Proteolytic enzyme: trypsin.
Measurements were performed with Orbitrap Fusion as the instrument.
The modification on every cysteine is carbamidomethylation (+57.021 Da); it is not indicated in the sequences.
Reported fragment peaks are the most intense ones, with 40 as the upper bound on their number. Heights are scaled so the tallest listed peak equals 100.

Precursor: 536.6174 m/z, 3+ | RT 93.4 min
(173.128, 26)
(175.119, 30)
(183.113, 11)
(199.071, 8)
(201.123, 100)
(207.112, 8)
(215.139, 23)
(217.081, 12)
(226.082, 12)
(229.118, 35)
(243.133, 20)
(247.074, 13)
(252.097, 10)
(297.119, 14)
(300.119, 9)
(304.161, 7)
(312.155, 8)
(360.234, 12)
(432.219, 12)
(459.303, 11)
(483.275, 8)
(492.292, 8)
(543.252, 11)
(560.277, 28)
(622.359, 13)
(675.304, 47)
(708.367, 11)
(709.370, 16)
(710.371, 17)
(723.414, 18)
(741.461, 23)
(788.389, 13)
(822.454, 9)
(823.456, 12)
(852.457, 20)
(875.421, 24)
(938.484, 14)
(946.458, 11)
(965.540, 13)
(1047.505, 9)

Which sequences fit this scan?
ENAQSLLETYVGKR [0.99]

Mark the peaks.
175.119 y1, 360.234 y3, 459.303 y4, 723.414 y6, 852.457 y7, 965.540 y8, 483.275 y8++, 226.082 b2-H2O, 297.119 b3-H2O, 708.367 b13-H2O++

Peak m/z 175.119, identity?
The signal at m/z 175.119 corresponds to y1, namely the last residue (R), charge 1+.

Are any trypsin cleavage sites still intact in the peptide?
The missed-cleavage count is 1, with no cut after K13.

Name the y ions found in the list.
y1, y3, y4, y6, y7 and y8.

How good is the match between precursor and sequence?
theoretical_mz=536.6178; error=-0.7 ppm.